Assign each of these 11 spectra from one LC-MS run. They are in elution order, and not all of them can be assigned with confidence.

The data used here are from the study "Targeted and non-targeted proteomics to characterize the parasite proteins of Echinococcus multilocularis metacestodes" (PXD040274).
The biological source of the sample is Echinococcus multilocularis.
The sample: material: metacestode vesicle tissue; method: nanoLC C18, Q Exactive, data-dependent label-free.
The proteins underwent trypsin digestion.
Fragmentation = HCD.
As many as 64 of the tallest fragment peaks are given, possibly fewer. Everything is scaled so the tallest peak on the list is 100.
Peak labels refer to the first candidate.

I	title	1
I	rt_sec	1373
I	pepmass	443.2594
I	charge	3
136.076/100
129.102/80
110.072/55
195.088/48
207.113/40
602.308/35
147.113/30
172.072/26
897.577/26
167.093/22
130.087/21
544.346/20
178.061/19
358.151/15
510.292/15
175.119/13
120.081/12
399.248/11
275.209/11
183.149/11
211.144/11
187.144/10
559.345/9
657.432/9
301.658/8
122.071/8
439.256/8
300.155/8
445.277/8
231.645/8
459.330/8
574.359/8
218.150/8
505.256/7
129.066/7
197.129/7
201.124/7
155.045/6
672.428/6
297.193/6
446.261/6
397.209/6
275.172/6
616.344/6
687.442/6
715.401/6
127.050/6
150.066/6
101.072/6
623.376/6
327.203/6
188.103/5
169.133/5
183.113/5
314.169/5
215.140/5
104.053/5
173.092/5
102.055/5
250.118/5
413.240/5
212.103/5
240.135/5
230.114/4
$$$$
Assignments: 147.113 (y1 +K); 275.209 (y2 +K); 459.330 (y4 +AI); 574.359 (y5 +D); 687.442 (y6 +I); 897.577 (y8 +PL); 129.102 (y1-H2O); 130.087 (y1-NH3); 207.113 (a2); 300.155 (internal IDA); 358.151 (internal YGH); 413.240 (internal LIDA); 439.256 (internal PLID); 510.292 (internal PLIDA); 623.376 (internal PLIDAI); 110.072 (immonium H); 136.076 (immonium Y)
Leading candidate: AYGHPLIDAIKK at M+2
Conf.: high
Not ruled out: none found
Share of listed intensity explained: 49%
Bond coverage: 6 of 11

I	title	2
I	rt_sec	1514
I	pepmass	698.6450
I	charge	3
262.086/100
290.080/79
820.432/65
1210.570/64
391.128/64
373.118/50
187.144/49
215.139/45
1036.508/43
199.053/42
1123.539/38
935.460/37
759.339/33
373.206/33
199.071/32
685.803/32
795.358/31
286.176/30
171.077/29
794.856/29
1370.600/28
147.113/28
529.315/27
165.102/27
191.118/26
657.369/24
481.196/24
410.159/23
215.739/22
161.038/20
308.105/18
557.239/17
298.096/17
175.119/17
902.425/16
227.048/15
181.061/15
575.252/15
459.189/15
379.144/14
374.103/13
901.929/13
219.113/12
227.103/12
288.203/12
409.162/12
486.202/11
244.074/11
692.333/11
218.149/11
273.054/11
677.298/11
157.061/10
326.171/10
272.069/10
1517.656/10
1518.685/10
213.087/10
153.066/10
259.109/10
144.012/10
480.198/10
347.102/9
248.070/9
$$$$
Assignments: 147.113 (y1 +K); 373.206 (y3 +PE); 529.315 (y4 +R); 657.369 (y5 +Q); 820.432 (y6 +Y); 935.460 (y7 +D); 1036.508 (y8 +T); 1123.539 (y9 +S); 1210.570 (y10 +S); 1370.600 (y11 +C[Carbamidomethyl]); 685.803 (y11(2+)); 1517.656 (y12 +F); 759.339 (y12(2+)); 794.856 (y13(2+) +A); 901.929 (y15(2+) +TL); 290.080 (b2 +C[Carbamidomethyl]E); 391.128 (b3 +T); 575.252 (b5 +LA); 677.298 (y11-NH3(2+)); 272.069 (b2-H2O); 373.118 (b3-H2O); 486.202 (b4-H2O); 557.239 (b5-H2O); 262.086 (a2); 187.144 (internal TL-CO); 191.118 (internal AF-CO); 215.139 (internal TL); 219.113 (internal AF); 227.103 (internal PE); 248.070 (internal C[Carbamidomethyl]S); 286.176 (internal TLA); 308.105 (internal FC[Carbamidomethyl]); 379.144 (internal AFC[Carbamidomethyl]); 795.358 (y13(2+) 13C); 902.425 (y15(2+) 13C)
Leading candidate: C[Carbamidomethyl]ETLAFC[Carbamidomethyl]SSTDYQRPEK at M+2
Conf.: high
Not ruled out: none found
Share of listed intensity explained: 71%
Bond coverage: 14 of 16

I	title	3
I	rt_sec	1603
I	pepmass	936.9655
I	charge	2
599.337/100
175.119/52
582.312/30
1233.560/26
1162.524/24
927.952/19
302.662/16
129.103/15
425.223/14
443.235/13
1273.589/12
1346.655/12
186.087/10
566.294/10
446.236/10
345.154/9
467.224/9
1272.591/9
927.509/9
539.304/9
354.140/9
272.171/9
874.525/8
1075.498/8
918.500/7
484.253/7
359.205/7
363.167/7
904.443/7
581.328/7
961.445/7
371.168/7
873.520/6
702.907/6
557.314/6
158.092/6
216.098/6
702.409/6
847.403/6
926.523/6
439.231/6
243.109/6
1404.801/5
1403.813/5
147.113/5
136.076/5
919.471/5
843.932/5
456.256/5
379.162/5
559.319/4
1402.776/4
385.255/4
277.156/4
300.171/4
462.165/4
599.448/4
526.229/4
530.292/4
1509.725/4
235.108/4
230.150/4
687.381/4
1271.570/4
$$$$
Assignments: 175.119 (y1 +R); 599.337 (y5); 926.523 (y8 +VID); 186.087 (b2 +NA); 243.109 (b3 +G); 371.168 (b5 +AG); 484.253 (b6 +L); 1272.591 (b13); 582.312 (y5-NH3); 1271.570 (y11-NH3); 354.140 (b5-NH3); 467.224 (b6-NH3); 566.294 (b7-NH3); 158.092 (a2); 456.256 (a6); 425.223 (internal PNGR); 462.165 (internal VSC[Carbamidomethyl]D); 1273.589 (b13 13C)
Leading candidate: NAGAGLVSC[Carbamidomethyl]DVIDPNGRR at M+2
Conf.: fairly high
Not ruled out: none found
Share of listed intensity explained: 46%
Bond coverage: 7 of 17

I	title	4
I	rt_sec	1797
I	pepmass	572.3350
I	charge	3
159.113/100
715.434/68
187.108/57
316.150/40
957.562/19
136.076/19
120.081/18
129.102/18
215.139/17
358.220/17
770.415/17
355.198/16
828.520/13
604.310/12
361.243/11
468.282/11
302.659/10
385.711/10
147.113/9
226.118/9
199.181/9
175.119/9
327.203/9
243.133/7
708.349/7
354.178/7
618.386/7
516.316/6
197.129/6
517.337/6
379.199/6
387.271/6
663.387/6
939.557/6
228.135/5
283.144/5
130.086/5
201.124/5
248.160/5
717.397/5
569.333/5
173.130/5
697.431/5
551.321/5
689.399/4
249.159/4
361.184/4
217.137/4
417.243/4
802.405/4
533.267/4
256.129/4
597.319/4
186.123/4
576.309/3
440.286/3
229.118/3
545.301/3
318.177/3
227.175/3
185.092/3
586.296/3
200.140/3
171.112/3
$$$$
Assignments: 147.113 (y1 +K); 318.177 (y3 +GN); 417.243 (y4 +V); 545.301 (y5 +Q); 770.415 (y7 +PQ); 385.711 (y7(2+)); 227.175 (b2 +LL); 129.102 (y1-H2O); 130.086 (y1-NH3); 199.181 (a2)
Leading candidate: LLPPPSPGALPQQVGNK at M+2
Conf.: medium
Not ruled out: none found

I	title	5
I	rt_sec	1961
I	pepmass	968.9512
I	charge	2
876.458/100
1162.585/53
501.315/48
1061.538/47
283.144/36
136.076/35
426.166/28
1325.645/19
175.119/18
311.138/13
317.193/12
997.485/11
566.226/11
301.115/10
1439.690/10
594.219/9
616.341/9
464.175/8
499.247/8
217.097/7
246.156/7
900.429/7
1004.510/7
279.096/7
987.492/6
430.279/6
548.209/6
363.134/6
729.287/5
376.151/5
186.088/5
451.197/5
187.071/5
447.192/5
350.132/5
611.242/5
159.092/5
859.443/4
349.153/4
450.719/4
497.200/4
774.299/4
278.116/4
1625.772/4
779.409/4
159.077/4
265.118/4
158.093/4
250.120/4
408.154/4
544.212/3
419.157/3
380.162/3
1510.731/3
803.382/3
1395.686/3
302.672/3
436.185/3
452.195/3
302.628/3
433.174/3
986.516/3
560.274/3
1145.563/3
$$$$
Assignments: 175.119 (y1 +R); 246.156 (y2 +A); 317.193 (y3 +A); 430.279 (y4 +L); 501.315 (y5 +A); 616.341 (y6 +D); 779.409 (y7 +Y); 876.458 (y8 +P); 1004.510 (y9 +Q); 1061.538 (y10 +G); 1162.585 (y11 +T); 1325.645 (y12 +Y); 1439.690 (y13 +N); 1510.731 (y14 +A); 1625.772 (y15 +D); 311.138 (b2 +FY); 426.166 (b3 +D); 497.200 (b4 +A); 611.242 (b5 +N); 158.093 (y1-NH3); 986.516 (y9-H2O); 987.492 (y9-NH3); 1145.563 (y11-NH3); 408.154 (b3-H2O); 594.219 (b5-NH3); 283.144 (a2); 159.077 (internal TG); 186.088 (internal AN); 187.071 (internal DA); 265.118 (internal YT); 279.096 (internal YD); 301.115 (internal DAN); 349.153 (internal ANY); 350.132 (internal YDA); 376.151 (internal PYD); 436.185 (internal NYTG); 464.175 (internal YDAN); 560.274 (internal PYDAL); 136.076 (immonium Y)
Leading candidate: FYDANYTGQPYDALAAR at M+1
Conf.: high
Not ruled out: none found
Share of listed intensity explained: 82%
Bond coverage: 15 of 16

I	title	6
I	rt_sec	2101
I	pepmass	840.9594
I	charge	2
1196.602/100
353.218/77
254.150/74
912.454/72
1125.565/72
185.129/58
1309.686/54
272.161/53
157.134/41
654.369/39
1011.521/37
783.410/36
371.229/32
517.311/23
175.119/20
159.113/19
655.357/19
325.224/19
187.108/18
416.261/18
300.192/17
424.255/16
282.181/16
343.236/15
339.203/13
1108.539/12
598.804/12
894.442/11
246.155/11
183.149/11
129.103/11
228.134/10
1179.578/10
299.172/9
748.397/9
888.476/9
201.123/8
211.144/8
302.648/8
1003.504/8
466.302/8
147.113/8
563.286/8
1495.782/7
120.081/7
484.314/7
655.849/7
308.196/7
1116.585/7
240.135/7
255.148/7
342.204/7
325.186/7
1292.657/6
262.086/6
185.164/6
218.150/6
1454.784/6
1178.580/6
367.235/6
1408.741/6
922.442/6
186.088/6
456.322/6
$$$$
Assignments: 175.119 (y1 +R); 246.155 (y2 +A); 416.261 (y4 +GL); 517.311 (y5 +T); 654.369 (y6 +H); 783.410 (y7 +E); 912.454 (y8 +E); 1011.521 (y9 +V); 1125.565 (y10 +N); 563.286 (y10(2+)); 1196.602 (y11 +A); 598.804 (y11(2+)); 1309.686 (y12 +L); 1495.782 (y14 +SV); 748.397 (y14(2+)); 185.129 (b2 +AL); 272.161 (b3 +S); 371.229 (b4 +V); 484.314 (b5 +L); 894.442 (y8-H2O); 1108.539 (y10-NH3); 1178.580 (y11-H2O); 1179.578 (y11-NH3); 1292.657 (y12-NH3); 254.150 (b3-H2O); 353.218 (b4-H2O); 466.302 (b5-H2O); 157.134 (a2); 343.236 (a4); 159.113 (internal SV-CO); 186.088 (internal AN); 187.108 (internal SV); 201.123 (internal LS); 282.181 (internal LSV-H2O); 299.172 (internal LAN); 300.192 (internal LSV)
Leading candidate: ALSVLANVEEHTGLAR at M+1
Conf.: high
Not ruled out: none found
Share of listed intensity explained: 81%
Bond coverage: 13 of 15

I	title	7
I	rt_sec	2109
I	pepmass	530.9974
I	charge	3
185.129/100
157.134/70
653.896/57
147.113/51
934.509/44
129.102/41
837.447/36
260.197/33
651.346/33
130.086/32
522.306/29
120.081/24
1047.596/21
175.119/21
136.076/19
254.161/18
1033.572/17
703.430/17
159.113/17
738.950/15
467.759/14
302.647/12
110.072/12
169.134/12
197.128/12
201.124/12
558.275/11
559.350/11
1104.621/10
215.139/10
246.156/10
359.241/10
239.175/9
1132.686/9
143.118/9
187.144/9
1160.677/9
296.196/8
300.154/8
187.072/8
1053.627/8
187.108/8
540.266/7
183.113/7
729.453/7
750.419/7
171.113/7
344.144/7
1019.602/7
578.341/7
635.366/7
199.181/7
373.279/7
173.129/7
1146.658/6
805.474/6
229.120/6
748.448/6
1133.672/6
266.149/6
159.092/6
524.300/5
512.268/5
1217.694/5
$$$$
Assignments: 147.113 (y1 +K); 260.197 (y2 +I); 373.279 (y3 +I); 187.144 (y3(2+)); 559.350 (y5 +GE); 729.453 (y7 +GI); 1053.627 (y10 +PVQ); 653.896 (y12(2+) +PR); 703.430 (y13(2+) +V); 738.950 (y14(2+) +A); 185.129 (b2 +LA); 1217.694 (b12); 129.102 (y1-H2O); 130.086 (y1-NH3); 157.134 (a2); 300.154 (internal IGE); 578.341 (internal PRPVQ); 635.366 (internal PRPVQG)
Leading candidate: LAVPRPVQGIGEIIK at M+1
Conf.: high
Not ruled out: none found
Share of listed intensity explained: 46%
Bond coverage: 9 of 14

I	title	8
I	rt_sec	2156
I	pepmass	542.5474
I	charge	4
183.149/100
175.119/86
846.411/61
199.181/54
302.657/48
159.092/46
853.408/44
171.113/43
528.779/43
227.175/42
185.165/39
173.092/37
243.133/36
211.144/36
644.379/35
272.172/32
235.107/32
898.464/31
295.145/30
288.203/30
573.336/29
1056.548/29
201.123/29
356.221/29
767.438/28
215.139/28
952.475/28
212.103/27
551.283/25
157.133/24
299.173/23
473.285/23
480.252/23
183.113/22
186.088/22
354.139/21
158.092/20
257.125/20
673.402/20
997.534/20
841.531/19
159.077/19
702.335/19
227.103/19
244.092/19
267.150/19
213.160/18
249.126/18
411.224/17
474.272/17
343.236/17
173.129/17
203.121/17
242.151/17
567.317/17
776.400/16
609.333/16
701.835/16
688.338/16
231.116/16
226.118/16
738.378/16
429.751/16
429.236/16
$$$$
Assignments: 480.252 (y4); 551.283 (y5 +A); 688.338 (y6 +H); 846.411 (y8 +SA); 1056.548 (y10 +PI); 528.779 (y10(2+)); 171.113 (b2 +LG); 767.438 (b7); 898.464 (b8 +M); 997.534 (b9 +V)
Leading candidate: LGIKEPEMVIPISAHAAFDK at M+1
Conf.: fairly high
Not ruled out: none found
Share of listed intensity explained: 18%
Bond coverage: 9 of 19

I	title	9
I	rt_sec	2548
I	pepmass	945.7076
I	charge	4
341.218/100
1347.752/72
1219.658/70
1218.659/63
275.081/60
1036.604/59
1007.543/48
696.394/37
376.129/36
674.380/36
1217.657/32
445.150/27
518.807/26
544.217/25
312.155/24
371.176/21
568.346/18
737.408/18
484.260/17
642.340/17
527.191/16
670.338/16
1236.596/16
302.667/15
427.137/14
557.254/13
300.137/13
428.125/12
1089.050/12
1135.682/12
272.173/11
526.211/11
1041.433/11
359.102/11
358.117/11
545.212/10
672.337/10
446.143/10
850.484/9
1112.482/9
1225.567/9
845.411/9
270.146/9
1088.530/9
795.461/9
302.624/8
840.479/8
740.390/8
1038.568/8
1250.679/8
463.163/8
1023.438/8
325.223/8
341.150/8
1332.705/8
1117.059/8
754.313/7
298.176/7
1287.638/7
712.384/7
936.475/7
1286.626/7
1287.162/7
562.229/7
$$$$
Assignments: 341.218 (y3 +PPK); 712.384 (y6 +ELE); 840.479 (y7 +K); 1036.604 (y9 +PV); 518.807 (y9(2+)); 1135.682 (y10 +V); 568.346 (y10(2+)); 1347.752 (y12 +PD); 674.380 (y12(2+)); 275.081 (b2 +C[Carbamidomethyl]N); 376.129 (b3 +T); 463.163 (b4 +S); 562.229 (b5 +V); 358.117 (b3-H2O); 359.102 (b3-NH3); 445.150 (b4-H2O); 544.217 (b5-H2O); 312.155 (internal PDV); 325.223 (internal PVK); 696.394 (internal PVKELE); 754.313 (internal PQDHEF)
Leading candidate: C[Carbamidomethyl]NTSVLDEADTPQDHEFWTALPDVPVKELEPPK at M+2
Conf.: fairly high
Not ruled out: none found
Share of listed intensity explained: 48%
Bond coverage: 10 of 32

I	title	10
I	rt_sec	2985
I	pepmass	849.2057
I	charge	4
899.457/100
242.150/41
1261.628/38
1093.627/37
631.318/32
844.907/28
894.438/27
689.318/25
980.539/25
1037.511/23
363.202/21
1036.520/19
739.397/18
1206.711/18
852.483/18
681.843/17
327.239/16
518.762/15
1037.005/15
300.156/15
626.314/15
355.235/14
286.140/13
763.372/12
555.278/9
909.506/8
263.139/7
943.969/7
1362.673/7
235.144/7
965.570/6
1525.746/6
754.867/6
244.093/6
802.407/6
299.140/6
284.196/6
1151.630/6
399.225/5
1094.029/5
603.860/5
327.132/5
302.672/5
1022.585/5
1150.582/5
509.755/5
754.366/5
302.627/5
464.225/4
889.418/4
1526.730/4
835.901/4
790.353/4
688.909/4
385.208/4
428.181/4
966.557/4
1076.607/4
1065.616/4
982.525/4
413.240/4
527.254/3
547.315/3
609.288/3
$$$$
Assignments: 363.202 (y3 +STR); 689.318 (y6 +PND); 802.407 (y7 +L); 899.457 (y8 +P); 1036.520 (y9 +H); 518.762 (y9(2+)); 1261.628 (y11 +PQ); 631.318 (y11(2+)); 1362.673 (y12 +T); 681.843 (y12(2+)); 1525.746 (y13 +Y); 763.372 (y13(2+)); 844.907 (y14(2+) +Y); 894.438 (y15(2+) +V); 943.969 (y16(2+) +V); 1037.005 (y18(2+) +GE); 242.150 (b3 +AGL); 355.235 (b4 +L); 909.506 (b9); 980.539 (b10 +A); 1093.627 (b11 +I); 1206.711 (b12 +I); 509.755 (y9-H2O(2+)); 754.366 (y13-H2O(2+)); 754.867 (y13-NH3(2+)); 835.901 (y14-H2O(2+)); 1076.607 (b11-NH3); 327.239 (a4); 235.144 (internal VY-CO); 263.139 (internal VY); 284.196 (internal GLL); 286.140 (internal GEV); 299.140 (internal YY-CO); 300.156 (internal LGE); 327.132 (internal YY); 385.208 (internal GEVV); 399.225 (internal LGEV); 413.240 (internal ILGE); 428.181 (internal YYT); 464.225 (internal TPQH); 555.278 (internal PLSQE); 626.314 (internal PLSQEA); 1037.511 (y18(2+) 13C)
Leading candidate: AGLLPLSQEAIILGEVVYYTPQHPLPNDSTR at M+2
Conf.: high
Not ruled out: none found
Share of listed intensity explained: 85%
Bond coverage: 18 of 30

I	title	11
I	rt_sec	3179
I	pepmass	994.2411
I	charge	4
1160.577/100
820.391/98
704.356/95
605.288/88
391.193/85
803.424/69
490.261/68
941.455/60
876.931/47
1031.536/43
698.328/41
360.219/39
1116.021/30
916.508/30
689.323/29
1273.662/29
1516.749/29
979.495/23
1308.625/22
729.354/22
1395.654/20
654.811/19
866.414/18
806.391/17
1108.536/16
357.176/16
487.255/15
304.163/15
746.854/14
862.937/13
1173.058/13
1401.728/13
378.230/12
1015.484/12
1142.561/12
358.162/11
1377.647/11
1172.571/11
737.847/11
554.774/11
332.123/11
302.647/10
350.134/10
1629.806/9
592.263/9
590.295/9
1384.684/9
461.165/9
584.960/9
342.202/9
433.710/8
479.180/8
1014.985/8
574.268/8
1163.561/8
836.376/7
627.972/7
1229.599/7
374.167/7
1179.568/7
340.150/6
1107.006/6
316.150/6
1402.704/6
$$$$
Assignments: 304.163 (y2 +ER); 391.193 (y3 +S); 490.261 (y4 +V); 605.288 (y5 +D); 704.356 (y6 +V); 803.424 (y7 +V); 916.508 (y8 +L); 1031.536 (y9 +D); 1160.577 (y10 +E); 1273.662 (y11 +I); 1401.728 (y12 +Q); 1516.749 (y13 +D); 729.354 (b6); 866.414 (b7 +H); 433.710 (b7(2+)); 979.495 (b8 +I); 1108.536 (b9 +E); 554.774 (b9(2+)); 1179.568 (b10 +A); 590.295 (b10(2+)); 1308.625 (b11 +E); 654.811 (b11(2+)); 1395.654 (b12 +S); 698.328 (b12(2+)); 746.854 (b13(2+) +P); 820.391 (b14(2+) +F); 876.931 (b15(2+) +I); 584.960 (b15(3+)); 941.455 (b16(2+) +E); 627.972 (b16(3+)); 1014.985 (b17(2+) +F); 1116.021 (b19(2+) +SD); 1172.571 (b20(2+) +L); 374.167 (y3-NH3); 1142.561 (y10-H2O); 1384.684 (y12-NH3); 1377.647 (b12-H2O); 689.323 (b12-H2O(2+)); 737.847 (b13-H2O(2+)); 1107.006 (b19-H2O(2+)); 1163.561 (b20-H2O(2+)); 316.150 (internal SDL); 332.123 (internal FSD-H2O); 340.150 (internal IED-H2O); 342.202 (internal DLL); 350.134 (internal FSD); 357.176 (internal LDQ); 358.162 (internal IED); 479.180 (internal EFSD); 487.255 (internal PFIE); 1015.484 (b17(2+) 13C)
Leading candidate: HLSEYVHIEAESPFIEFSDLLDQIEDLVVDVSER at M+1
Conf.: high
Not ruled out: none found
Share of listed intensity explained: 89%
Bond coverage: 26 of 33